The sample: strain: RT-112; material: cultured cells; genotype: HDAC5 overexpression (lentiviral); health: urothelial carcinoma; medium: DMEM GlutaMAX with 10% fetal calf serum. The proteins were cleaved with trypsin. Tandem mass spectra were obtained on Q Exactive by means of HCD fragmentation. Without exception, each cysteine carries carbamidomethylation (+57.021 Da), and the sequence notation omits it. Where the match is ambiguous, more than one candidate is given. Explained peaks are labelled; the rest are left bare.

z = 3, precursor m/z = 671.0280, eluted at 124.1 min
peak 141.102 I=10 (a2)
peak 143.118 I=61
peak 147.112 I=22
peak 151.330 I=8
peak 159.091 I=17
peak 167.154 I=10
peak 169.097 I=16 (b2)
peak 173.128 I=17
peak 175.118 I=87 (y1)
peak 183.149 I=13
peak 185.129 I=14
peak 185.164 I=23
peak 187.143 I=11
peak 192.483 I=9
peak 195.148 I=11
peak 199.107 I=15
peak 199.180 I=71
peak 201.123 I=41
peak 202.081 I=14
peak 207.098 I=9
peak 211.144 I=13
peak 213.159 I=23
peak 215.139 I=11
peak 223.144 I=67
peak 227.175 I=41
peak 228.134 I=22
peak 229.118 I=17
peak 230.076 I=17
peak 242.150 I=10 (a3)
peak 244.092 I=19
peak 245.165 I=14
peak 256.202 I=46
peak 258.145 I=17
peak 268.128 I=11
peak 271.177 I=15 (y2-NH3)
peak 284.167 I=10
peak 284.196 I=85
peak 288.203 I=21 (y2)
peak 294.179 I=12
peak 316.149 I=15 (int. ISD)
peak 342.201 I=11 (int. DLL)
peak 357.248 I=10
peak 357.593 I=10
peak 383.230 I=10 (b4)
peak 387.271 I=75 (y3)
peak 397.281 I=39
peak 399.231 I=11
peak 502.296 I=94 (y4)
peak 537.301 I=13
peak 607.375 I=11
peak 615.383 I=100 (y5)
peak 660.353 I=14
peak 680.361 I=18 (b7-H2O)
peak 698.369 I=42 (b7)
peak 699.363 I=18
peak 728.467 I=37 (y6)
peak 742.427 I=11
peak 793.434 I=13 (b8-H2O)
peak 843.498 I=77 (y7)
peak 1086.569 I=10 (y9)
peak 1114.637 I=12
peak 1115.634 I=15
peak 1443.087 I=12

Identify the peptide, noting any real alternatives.
APTISDLLNDQDLLDVIR [0.99]

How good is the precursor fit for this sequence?
Calculated m/z 671.0284 implies an error of -0.6 ppm.

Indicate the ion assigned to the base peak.
It is y5 at m/z 615.383: the last 5 residues (LDVIR), charge 1+.

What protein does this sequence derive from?
Ectodysplasin-A receptor-associated adapter protein (EDARADD, Q8WWZ3), residues 109 to 126.

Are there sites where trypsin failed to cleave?
It has none.